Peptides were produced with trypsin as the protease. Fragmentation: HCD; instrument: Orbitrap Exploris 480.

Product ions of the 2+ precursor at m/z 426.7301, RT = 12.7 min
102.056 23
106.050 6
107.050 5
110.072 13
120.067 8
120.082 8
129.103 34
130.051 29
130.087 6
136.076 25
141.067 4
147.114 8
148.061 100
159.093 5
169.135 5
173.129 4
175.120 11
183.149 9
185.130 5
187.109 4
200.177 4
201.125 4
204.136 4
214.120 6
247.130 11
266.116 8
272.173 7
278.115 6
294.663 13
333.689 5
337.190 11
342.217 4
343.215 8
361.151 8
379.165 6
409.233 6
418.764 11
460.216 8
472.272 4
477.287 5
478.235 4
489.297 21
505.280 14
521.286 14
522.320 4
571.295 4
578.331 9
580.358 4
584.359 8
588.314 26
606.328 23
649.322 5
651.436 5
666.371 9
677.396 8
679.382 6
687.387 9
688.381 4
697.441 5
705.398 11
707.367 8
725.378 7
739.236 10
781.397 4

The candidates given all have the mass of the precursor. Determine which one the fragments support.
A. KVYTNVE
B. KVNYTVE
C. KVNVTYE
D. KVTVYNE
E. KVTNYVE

KVNYTVE, candidate B.

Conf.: highly likely
Marked peaks:
y1: 148.061
y2: 247.130
b3: 342.217
b4: 505.280
b5: 606.328
b6: 705.398
y1-18: 130.051
b5-18: 588.314
b5-18^2: 294.663
b6-18: 687.387
a2: 200.177
a4: 477.287
a5: 578.331
internal-TV-28: 173.129
internal-TV: 201.125
internal-VN: 214.120
internal-NY: 278.115
internal-NYT-18: 361.151
internal-NYT: 379.165
internal-VNYT: 478.235
imm E: 102.056
imm Y: 136.076